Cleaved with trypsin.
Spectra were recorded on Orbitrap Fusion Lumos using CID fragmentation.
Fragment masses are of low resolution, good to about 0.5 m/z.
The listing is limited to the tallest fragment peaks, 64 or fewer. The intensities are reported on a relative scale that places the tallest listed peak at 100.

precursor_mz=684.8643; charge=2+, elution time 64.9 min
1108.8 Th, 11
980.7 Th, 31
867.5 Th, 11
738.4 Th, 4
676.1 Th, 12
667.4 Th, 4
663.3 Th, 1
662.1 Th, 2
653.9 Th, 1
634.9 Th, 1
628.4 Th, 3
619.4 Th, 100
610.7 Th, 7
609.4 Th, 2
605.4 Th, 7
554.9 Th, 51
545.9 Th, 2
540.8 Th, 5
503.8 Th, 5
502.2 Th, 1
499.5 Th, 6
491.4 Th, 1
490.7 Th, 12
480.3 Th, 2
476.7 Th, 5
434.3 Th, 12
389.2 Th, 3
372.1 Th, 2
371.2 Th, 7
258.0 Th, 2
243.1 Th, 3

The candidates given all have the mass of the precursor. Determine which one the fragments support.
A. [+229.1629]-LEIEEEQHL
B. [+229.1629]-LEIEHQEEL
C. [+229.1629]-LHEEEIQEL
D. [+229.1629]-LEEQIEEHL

C ([+229.1629]-LHEEEIQEL). Count the b and y ions that match: 1 for A, 4 for B, 12 for C and 1 for D.

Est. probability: 0.99
Marked peaks: {"619.4": "b8++", "554.9": "b7++", "980.7": "b6", "676.1": "prec-H2O++", "434.3": "b5++", "490.7": "b6++", "867.5": "b5", "371.2": "y3-H2O", "738.4": "b4", "389.2": "y3", "243.1": "y2-H2O", "609.4": "b3", "480.3": "b2"}